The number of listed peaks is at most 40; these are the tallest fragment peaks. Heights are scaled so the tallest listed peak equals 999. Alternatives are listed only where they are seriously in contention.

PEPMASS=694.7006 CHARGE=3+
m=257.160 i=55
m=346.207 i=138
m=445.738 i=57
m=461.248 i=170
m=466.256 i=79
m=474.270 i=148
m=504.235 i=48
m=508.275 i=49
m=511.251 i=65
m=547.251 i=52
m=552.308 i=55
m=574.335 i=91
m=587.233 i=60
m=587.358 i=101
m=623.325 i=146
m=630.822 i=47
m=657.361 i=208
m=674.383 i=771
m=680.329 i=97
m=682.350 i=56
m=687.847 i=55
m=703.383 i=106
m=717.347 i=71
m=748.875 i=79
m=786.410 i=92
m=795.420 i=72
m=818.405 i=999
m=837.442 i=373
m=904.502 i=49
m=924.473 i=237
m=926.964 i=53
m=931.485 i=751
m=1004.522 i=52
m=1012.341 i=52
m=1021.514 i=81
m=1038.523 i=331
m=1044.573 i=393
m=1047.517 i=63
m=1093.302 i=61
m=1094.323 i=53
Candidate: (pyro)-QLVHIEDLINSYSIQAQK, probability 99%
PTMs: cyclisation to pyroglutamate on the N-terminus
Formula: C93H148N24O30
Precursor error: +0.3 ppm
Intensity explained: 80%
Bonds covered: 12 of 17
Precursor neutral mass: 2081.080 Da
Stretches of unproven order: Q1-H4, A16-K18
What each peak is:
| m/z | ion |
|---|---|
| 257.160 | y2-H2O |
| 346.207 | y3 |
| 461.248 | b4 |
| 466.256 | b8²⁺ |
| 474.270 | y4 |
| 511.251 | y9-NH3²⁺ |
| 574.335 | b5 |
| 587.358 | y5 |
| 623.325 | b11²⁺ |
| 657.361 | y6-NH3 |
| 674.383 | y6 |
| 703.383 | b6 |
| 818.405 | b7 |
| 837.442 | y7 |
| 924.473 | y8 |
| 931.485 | b8 |
| 1021.514 | y9-NH3 |
| 1038.523 | y9 |
| 1044.573 | b9 |

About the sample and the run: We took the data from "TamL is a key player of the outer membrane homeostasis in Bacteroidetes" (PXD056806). Sample source (organism): Flavobacterium johnsoniae. Experimental condition: medium: CYE medium. Protease for the digest: trypsin. Data acquired on timsTOF Pro.